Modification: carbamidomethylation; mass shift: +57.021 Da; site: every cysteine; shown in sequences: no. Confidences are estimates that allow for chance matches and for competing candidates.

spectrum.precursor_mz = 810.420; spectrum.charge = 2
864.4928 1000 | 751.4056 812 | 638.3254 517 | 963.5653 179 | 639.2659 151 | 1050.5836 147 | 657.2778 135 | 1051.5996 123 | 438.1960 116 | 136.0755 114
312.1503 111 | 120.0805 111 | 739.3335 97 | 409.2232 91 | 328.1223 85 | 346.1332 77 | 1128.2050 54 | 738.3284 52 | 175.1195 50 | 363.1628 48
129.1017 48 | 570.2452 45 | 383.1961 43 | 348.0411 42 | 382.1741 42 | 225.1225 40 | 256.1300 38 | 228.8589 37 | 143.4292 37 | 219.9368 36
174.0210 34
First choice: [-17.0265]-QISSGNSVIIGTAYAR
Posterior probability: 0.99
PTMs: cyclisation to pyroglutamate on the N-terminus | Chemical formula: C70H114N20O24 | Calculated mass: 1618.8315 Da | Backbone bonds with an ion: 9 of 15 | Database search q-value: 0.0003 | Protein: Carboxypeptidase regulatory-like domain-containing protein (SAMN05444388_104406, A0A1M5N398) | Residues: 275-290
Annotation:
- Imm-Y, 136.0755
- y(1), 175.1195
- b(2), 225.1225
- b(3), 312.1503
- SSGN internal, 346.1332
- y(3), 409.2232
- b(5)-H2O, 438.1960
- b(6), 570.2452
- y(6), 638.3254
- b(7)-H2O, 639.2659
- b(7), 657.2778
- b(8)-H2O, 738.3284
- b(8)-NH3, 739.3335
- y(7), 751.4056
- y(8), 864.4928
- y(9), 963.5653
- y(10), 1050.5836

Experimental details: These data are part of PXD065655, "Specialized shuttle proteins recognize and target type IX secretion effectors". Organism: Flavobacterium johnsoniae. Experimental condition: strain: CJ1827 (streptomycin-resistant derivative of ATCC 17061); material: cell lysate; medium: Casitone Yeast Extract (CYE); extract: anti-GFP co-immunoprecipitation after DSSO cross-linking. The peptides result from digestion with trypsin. MS used: Q Exactive Plus. Peaks come from MaxQuant's processed lists, in which most multiply charged fragments are given as 1+.